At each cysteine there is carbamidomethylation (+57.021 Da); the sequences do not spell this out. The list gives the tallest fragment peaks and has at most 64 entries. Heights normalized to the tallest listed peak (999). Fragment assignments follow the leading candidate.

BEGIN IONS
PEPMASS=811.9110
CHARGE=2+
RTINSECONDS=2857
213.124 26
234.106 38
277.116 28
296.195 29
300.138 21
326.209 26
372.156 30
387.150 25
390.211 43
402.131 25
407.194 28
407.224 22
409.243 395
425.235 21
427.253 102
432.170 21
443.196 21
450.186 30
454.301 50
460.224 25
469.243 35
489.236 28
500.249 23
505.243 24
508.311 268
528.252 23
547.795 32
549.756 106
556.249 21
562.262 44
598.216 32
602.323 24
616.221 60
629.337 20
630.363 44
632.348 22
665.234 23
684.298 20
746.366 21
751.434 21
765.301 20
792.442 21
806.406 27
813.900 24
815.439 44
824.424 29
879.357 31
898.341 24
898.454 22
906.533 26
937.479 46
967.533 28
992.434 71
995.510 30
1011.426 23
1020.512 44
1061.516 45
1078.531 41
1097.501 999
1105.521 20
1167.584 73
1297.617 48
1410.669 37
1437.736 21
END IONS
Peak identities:
213.124 b2+
326.209 b3+
390.211 y3+
409.243 b4-H2O+
427.253 b4+
505.243 y4+
508.311 b5-H2O+
1097.501 y9+
1297.617 y11+
Peptide call: (+42.01)-AVITVPAYFNDSQR
Est. probability: 40%
Precursor neutral mass: 1621.807 Da

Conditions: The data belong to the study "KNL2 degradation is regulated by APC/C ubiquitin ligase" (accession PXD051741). Sample organism: Arabidopsis thaliana. Experimental condition: extract: IgG bead affinity purification, in-gel tryptic digest. Enzyme: trypsin. Spectra were acquired on maXis.